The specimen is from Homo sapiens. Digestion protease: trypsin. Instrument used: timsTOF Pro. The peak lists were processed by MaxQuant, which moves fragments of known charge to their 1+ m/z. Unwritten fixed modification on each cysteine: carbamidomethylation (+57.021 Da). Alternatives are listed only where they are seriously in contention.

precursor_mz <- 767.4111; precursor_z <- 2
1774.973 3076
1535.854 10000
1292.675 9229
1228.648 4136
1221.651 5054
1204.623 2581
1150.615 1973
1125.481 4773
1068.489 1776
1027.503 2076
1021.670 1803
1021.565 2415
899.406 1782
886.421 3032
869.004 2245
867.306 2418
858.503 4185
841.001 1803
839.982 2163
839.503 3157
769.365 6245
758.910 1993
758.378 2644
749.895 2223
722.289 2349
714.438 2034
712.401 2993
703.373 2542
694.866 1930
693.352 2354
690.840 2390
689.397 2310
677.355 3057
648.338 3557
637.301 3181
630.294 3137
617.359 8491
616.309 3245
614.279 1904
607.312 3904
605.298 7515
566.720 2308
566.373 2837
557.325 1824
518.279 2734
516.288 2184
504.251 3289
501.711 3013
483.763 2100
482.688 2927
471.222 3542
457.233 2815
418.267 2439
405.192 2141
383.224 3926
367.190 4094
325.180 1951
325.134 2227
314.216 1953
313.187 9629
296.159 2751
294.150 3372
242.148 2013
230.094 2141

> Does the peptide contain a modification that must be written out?
The answer is no.

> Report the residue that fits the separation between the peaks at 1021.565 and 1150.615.
Here the gap is 129.050, a match for glutamate (E) with its residue mass of 129.043.

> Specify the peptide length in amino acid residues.
A total of 14 residues.

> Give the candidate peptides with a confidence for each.
IQAAEYGLAVLEEK (near certain)

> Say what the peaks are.
242.148  b2
296.159  b3-17
313.187  b3
405.192  y3
518.279  y4
617.359  y5
758.910  precursor-17(2+)
858.503  y8
1021.565  y9
1150.615  y10
1204.623  y11-17
1221.651  y11
1292.675  y12